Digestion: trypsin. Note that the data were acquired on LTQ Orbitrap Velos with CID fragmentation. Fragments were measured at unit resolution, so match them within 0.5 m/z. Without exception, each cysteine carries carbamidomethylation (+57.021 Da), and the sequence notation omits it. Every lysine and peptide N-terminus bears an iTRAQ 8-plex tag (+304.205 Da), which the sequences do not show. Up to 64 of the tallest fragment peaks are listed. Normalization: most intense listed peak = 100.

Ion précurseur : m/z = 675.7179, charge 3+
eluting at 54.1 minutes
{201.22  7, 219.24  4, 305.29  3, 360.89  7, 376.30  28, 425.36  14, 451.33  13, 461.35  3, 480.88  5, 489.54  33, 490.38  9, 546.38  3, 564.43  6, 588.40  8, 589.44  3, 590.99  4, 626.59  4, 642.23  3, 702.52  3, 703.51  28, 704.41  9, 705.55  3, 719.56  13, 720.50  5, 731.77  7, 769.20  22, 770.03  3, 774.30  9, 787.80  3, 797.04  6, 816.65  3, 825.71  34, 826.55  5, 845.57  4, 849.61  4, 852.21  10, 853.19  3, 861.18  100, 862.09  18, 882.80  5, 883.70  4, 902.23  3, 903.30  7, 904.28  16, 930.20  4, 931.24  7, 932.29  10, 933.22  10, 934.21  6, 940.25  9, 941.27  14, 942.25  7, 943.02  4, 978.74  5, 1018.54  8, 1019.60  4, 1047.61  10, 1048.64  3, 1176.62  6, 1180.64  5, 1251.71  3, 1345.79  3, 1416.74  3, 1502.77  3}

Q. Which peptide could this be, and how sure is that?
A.
#1 AIVDAASDEERLK (very high)

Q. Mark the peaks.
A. 360.89: y3++; 376.30: b1; 425.36: y4++; 451.33: y1; 461.35: a2; 489.54: b2 or y5++; 546.38: y2-H2O; 564.43: y2; 588.40: b3; 589.44: b3 isotope; 590.99: y7++; 626.59: y8++; 702.52: y3-H2O; 703.51: b4 or y3-NH3; 719.56: y10++; 769.20: y11++; 825.71: y12++; 845.57: b6; 849.61: y4; 978.74: y5; 1047.61: b8; 1048.64: b8 isotope; 1176.62: b9; 1180.64: y7; 1251.71: y8

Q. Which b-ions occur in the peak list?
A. b1, b3, b6, b8 and b9.

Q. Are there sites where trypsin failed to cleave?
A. Yes; the enzyme missed 1, after R11.

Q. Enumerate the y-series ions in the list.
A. y1, y2, y3, y4, y5, y7, y8, y10, y11 and y12.